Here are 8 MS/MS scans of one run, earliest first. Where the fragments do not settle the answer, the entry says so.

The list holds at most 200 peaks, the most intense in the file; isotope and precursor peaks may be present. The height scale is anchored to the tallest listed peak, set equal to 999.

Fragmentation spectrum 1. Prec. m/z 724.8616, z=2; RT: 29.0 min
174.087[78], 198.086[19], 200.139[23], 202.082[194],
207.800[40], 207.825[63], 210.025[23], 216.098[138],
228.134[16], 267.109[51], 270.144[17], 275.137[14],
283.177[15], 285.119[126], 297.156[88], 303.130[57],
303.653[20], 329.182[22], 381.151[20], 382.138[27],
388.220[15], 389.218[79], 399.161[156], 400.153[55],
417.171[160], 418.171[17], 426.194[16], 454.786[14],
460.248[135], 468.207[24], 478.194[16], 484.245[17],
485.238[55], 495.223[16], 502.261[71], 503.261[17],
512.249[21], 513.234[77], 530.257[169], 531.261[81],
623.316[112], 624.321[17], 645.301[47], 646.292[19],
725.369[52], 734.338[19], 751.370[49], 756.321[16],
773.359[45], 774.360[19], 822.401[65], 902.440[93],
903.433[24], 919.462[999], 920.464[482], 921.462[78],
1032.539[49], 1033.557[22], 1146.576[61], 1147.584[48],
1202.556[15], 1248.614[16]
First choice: NSTNIPAQYANQK (confidence 99%)
PTMs: none
Theoretical neutral mass: 1447.7056 Da
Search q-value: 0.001
Taxon: Amycolatopsis mediterranei
Measured neutral mass: 1447.709 Da
Interpreted peaks: 174.087 a2, 198.086 int. TN-H2O, 200.139 int. NI-CO, 202.082 b2, 216.098 int. TN, 228.134 int. NI, 275.137 a3, 285.119 b3-H2O, 297.156 int. PAQ, 303.130 b3, 329.182 int. TNI, 389.218 y3, 399.161 b4-H2O, 400.153 b4-NH3, 417.171 b4, 418.171 b4+i, 460.248 y4, 502.261 a5, 503.261 a5+i, 512.249 b5-H2O, 513.234 b5-NH3, 530.257 b5, 531.261 b5+i, 623.316 y5, 624.321 y5+i, 645.301 int. PAQYAN, 734.338 y6-NH3, 751.370 y6, 822.401 y7, 902.440 y8-NH3, 919.462 y8, 920.464 y8+i, 921.462 y8+2i, 1032.539 y9, 1146.576 y10, 1147.584 y10+i

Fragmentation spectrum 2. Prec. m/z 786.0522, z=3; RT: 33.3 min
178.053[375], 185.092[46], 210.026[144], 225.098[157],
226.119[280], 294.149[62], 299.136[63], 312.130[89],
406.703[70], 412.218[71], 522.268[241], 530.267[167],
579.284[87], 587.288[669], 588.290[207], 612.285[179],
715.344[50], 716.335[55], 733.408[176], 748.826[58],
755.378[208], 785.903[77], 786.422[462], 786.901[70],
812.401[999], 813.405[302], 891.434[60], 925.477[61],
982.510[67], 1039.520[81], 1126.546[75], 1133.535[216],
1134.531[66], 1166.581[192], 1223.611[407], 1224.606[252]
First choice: no peptide assigned
Measured neutral mass: 2355.135 Da

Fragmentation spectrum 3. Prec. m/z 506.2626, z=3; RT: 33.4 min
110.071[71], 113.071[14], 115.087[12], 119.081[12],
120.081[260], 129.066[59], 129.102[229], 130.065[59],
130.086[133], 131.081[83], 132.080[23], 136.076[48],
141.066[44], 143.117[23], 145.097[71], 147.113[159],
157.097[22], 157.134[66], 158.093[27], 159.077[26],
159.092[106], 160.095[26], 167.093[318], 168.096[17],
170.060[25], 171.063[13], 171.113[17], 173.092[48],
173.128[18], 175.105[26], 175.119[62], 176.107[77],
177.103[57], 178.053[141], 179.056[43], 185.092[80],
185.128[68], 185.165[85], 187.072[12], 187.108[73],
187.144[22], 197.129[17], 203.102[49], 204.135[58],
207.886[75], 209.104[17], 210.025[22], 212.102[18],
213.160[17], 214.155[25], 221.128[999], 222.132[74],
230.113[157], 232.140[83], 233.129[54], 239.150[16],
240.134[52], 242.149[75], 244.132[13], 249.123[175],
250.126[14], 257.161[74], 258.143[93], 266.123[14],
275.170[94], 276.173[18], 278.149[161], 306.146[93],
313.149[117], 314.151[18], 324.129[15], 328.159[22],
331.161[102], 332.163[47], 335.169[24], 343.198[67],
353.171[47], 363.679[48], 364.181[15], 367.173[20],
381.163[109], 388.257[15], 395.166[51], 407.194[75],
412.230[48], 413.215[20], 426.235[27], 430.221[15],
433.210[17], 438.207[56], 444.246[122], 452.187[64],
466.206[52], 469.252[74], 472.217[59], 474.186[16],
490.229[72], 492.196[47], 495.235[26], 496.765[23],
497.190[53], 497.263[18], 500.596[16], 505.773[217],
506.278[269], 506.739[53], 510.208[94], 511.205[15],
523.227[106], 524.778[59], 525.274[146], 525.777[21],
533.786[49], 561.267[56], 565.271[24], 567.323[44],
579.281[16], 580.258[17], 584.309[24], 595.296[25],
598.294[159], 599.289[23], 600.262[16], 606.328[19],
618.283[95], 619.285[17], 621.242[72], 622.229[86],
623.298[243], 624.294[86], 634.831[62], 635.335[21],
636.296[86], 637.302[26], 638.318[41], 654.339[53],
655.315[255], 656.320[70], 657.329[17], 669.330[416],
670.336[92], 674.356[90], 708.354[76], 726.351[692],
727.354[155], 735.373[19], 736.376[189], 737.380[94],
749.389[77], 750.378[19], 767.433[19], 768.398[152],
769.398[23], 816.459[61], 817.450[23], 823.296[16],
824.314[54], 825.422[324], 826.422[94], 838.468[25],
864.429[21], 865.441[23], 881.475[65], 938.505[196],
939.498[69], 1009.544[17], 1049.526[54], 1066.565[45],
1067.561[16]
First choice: TFTTQLVAGEH[+57.0215]AGK (confidence 45%) or TFTTQLVAGE[+57.0215]HAGK (confidence 30%) or something else (confidence 25%)
Measured neutral mass: 1515.766 Da
Interpreted peaks (first sequence): 110.071 Imm-H, 120.081 Imm-F, 129.066 int. AG, 129.102 y1-H2O, 130.086 y1-NH3, 143.117 int. VA-CO, 147.113 y1, 159.077 int. GE-CO, 171.113 int. VA, 185.092 int. TT-H2O, 185.165 int. LV-CO, 187.072 int. GE, 187.108 y2-NH3, 203.102 int. TT, 204.135 y2, 212.102 int. TQ-H2O, 213.160 int. LV, 214.155 int. QL-CO, 221.128 a2, 222.132 a2+i, 230.113 int. TQ, 242.149 int. QL, 249.123 b2, 250.126 b2+i, 257.161 y3-H2O, 258.143 y3-NH3, 266.123 int. H[+57.0215]A, 275.170 y3, 276.173 y3+i, 313.149 int. TTQ-H2O, 314.151 int. TTQ-H2O+i, 324.129 int. EH[+57.0215], 328.159 y6^2, 331.161 int. TTQ, 332.163 int. TTQ+i, 343.198 int. TQL, 363.679 y7^2, 364.181 y7^2+i, 395.166 int. EH[+57.0215]A, 413.215 y8^2, 433.210 b4-H2O, 444.246 int. TTQL, 452.187 int. AGEH[+57.0215], 469.252 y4, 524.778 y10-H2O^2, 525.274 y10-NH3^2, 525.777 y10-NH3^2+i, 533.786 y10^2, 561.267 b5-H2O, 579.281 b5, 584.309 y11^2, 598.294 y5, 634.831 y12^2, 635.335 y12^2+i, 655.315 y6, 656.320 y6+i, 657.329 y6+2i, 674.356 b6-H2O, 726.351 y7, 727.354 y7+i, 825.422 y8, 826.422 y8+i, 938.505 y9, 1066.565 y10, 1067.561 y10+i

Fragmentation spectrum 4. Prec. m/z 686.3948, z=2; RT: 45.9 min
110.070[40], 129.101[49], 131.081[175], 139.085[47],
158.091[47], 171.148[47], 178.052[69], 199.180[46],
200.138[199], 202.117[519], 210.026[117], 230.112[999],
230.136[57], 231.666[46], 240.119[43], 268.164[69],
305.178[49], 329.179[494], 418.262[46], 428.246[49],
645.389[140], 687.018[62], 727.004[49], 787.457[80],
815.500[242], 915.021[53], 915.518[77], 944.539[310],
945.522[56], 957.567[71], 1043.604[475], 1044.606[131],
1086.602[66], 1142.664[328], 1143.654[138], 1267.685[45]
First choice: [+57.0215]-TAVVEGLAQSIVK (confidence 35%) or something else (confidence 65%)
Measured neutral mass: 1370.775 Da
Interpreted peaks: 129.101 y1-H2O, 131.081 a1, 202.117 a2, 230.112 b2, 329.179 b3, 428.246 b4, 645.389 y6, 815.500 y8, 944.539 y9, 1043.604 y10, 1044.606 y10+i, 1142.664 y11

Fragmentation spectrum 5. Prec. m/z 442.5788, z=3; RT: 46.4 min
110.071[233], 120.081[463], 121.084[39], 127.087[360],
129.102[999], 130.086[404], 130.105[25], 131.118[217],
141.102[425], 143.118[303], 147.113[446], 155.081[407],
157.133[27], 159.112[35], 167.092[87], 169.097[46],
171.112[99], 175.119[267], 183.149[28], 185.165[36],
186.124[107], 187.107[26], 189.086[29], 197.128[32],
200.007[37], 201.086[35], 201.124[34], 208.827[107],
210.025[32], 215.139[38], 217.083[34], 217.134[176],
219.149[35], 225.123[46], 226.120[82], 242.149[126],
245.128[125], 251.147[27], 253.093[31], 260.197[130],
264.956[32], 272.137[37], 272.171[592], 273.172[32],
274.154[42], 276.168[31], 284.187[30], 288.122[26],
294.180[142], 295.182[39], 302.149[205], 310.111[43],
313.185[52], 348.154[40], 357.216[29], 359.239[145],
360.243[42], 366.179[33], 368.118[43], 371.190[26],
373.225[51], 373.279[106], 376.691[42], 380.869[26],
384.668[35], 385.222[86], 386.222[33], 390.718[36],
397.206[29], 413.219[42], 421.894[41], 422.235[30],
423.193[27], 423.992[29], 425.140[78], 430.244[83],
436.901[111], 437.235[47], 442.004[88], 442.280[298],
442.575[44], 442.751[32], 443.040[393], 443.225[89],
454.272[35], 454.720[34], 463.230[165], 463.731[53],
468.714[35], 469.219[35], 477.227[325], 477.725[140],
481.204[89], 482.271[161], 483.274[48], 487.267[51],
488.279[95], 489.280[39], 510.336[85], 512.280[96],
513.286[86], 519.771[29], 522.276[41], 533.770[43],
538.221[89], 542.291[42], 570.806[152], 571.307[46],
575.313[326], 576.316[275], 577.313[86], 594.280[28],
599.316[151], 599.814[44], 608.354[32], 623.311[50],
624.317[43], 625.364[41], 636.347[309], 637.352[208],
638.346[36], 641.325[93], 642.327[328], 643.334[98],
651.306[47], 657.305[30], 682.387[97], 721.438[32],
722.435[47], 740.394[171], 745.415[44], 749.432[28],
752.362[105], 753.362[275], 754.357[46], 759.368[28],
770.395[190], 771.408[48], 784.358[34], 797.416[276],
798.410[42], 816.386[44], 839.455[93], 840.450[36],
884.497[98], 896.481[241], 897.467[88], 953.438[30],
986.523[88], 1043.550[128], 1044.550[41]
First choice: KGPFVD[+57.0215]DHLLK (confidence 60%) or KGPFVDD[+57.0215]HLLK (confidence 15%) or something else (confidence 25%)
Measured neutral mass: 1324.715 Da
Interpreted peaks (first sequence): 110.071 Imm-H, 120.081 Imm-F, 121.084 Imm-F+i, 129.102 y1-H2O, 130.086 y1-NH3, 130.105 y1-H2O+i, 147.113 y1, 169.097 b2-NH3, 186.124 b2, 260.197 y2, 302.149 int. GPF, 313.185 y5^2, 366.179 int. DHL, 373.279 y3, 413.219 b4-NH3, 425.140 int. D[+57.0215]DH, 430.244 b4, 436.901 prec-NH3^3, 437.235 prec-NH3^3+i, 442.575 prec^3, 468.714 b8-NH3^2, 469.219 b8-NH3^2+i, 477.227 b8^2, 477.725 b8^2+i, 510.336 y4, 512.280 b5-NH3, 522.276 y8^2, 533.770 b9^2, 538.221 int. D[+57.0215]DHL, 570.806 y9^2, 571.307 y9^2+i, 599.316 y10^2, 599.814 y10^2+i, 625.364 y5, 797.416 y6, 816.386 b7, 896.481 y7, 953.438 b8, 1043.550 y8, 1044.550 y8+i

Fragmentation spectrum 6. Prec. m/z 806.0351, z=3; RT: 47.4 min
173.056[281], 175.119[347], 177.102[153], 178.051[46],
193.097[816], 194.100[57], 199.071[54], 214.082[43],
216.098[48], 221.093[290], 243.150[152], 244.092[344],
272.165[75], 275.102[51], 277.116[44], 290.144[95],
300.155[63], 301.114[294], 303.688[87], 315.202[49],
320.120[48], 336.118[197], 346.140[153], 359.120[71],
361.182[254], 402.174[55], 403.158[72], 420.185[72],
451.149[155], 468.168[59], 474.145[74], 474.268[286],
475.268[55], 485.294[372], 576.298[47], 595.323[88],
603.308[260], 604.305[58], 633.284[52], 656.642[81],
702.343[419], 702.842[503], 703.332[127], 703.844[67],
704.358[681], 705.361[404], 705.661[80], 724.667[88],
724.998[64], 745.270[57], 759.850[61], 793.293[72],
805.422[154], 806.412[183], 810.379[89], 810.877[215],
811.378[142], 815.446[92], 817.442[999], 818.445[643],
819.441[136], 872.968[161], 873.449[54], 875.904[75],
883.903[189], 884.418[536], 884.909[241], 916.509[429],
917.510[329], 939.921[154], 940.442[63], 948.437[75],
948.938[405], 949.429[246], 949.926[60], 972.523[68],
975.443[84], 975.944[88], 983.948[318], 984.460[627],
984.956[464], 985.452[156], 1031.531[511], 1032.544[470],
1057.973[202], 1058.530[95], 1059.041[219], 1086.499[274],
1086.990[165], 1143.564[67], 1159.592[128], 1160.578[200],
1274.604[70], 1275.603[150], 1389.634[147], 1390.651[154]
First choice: DGAGFAEFTDHDYAAFVDGRPR via the M+2 peak (confidence 99%)
PTMs: none
Theoretical neutral mass: 2413.0723 Da
Taxon: Amycolatopsis mediterranei
Measured neutral mass: 2415.083 Da (M+2 peak)
Interpreted peaks: 173.056 b2, 175.119 y1, 216.098 a3, 243.150 y4^2, 244.092 b3, 301.114 b4, 485.294 y4, 576.298 y10^2, 702.343 y12^2, 702.842 y12^2+i, 759.850 y13^2, 810.379 y14^2, 810.877 y14^2+i, 811.378 y14^2+2i, 883.903 y15^2, 939.921 y16-NH3^2, 948.437 y16^2, 948.938 y16^2+i, 975.443 y17-NH3^2, 975.944 y17-NH3^2+i, 983.948 y17^2

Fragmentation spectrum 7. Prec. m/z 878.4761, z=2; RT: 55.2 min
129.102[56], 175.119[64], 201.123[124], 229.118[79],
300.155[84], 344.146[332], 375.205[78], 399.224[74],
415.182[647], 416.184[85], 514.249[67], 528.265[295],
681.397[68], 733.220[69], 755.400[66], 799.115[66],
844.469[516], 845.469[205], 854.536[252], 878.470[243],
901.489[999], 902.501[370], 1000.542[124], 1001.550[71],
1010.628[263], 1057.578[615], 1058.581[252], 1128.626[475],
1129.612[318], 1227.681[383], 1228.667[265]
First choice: DLDAIVAGVGPGPFTGLR via the M+1 peak (confidence 99%)
PTMs: none
Theoretical neutral mass: 1753.9363 Da
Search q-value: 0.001
Taxon: Amycolatopsis mediterranei
Measured neutral mass: 1754.938 Da (M+1 peak)
Interpreted peaks: 175.119 y1, 201.123 a2, 229.118 b2, 300.155 int. LDA, 344.146 b3, 399.224 int. DAIV, 415.182 b4, 416.184 b4+i, 528.265 b5, 755.400 b8, 844.469 y8, 845.469 y8+i, 901.489 y9, 1000.542 y10, 1001.550 y10+i, 1057.578 y11, 1058.581 y11+i, 1128.626 y12, 1227.681 y13

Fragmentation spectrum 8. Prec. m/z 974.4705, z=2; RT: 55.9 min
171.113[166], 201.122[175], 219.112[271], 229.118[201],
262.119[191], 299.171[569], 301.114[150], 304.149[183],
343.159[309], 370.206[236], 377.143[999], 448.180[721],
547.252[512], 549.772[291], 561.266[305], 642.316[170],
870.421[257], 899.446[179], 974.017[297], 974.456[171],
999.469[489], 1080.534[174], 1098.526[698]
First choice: AVQASGQDIEVVAFNDLGD (confidence 90%)
PTMs: none
Theoretical neutral mass: 1946.9222 Da
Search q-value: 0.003
Taxon: Amycolatopsis mediterranei
Measured neutral mass: 1946.926 Da
Interpreted peaks: 171.113 b2, 201.122 int. DI-CO, 219.112 int. AF, 229.118 int. DI, 262.119 int. FN, 299.171 b3, 301.114 int. GQD, 304.149 y3, 343.159 int. NDL, 370.206 b4, 377.143 int. FND, 448.180 int. AFND, 642.316 b7, 870.421 b9, 999.469 b10, 1080.534 b11-H2O, 1098.526 b11

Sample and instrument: Sampled organism(s): Amycolatopsis mediterranei S699. Recorded for this sample: material: cells. Protein digestion was performed with trypsin. These spectra were measured on Q Exactive.